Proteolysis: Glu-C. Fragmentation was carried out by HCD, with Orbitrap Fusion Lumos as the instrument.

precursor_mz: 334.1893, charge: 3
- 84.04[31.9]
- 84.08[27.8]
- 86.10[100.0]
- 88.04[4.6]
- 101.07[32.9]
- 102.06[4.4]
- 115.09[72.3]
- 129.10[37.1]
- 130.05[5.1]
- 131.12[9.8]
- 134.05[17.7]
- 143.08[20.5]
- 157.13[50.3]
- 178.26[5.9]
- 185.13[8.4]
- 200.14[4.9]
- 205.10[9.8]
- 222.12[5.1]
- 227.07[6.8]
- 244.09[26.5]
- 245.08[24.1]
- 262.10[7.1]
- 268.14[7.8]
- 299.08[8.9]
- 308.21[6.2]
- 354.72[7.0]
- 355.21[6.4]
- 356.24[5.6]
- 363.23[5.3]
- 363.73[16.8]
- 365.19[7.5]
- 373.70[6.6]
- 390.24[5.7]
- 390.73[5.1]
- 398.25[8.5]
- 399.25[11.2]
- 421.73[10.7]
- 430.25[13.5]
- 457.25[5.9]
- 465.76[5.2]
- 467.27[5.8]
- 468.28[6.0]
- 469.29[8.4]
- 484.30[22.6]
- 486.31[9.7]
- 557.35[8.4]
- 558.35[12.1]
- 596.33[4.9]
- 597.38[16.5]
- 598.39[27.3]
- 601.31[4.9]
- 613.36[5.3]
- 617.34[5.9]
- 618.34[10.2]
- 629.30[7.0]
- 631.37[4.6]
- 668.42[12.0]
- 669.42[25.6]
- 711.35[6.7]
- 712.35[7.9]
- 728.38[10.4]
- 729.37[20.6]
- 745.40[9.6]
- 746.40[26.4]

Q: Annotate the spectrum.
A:
- 134.05: y1 +D
- 262.10: y2 +Q
- 617.34: y5 +RAK
- 745.40: y6 +Q
- 143.08: b2 +AA
- 244.09: y2-H2O
- 245.08: y2-NH3
- 115.09: a2
- 356.24: int(RAK)
- 398.25: int(LQR)
- 469.29: int(ALQR)
- 484.30: int(QRAK)
- 84.04: immonium Q-NH3
- 84.08: immonium K-NH3
- 86.10: immonium L/I
- 88.04: immonium D
- 101.07: immonium Q

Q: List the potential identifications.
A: AALQRAKQD
Assignment confidence: probable, 90%
Competing matches: KARQQLQE [unlikely, 5%]
Different peptides fit this precursor.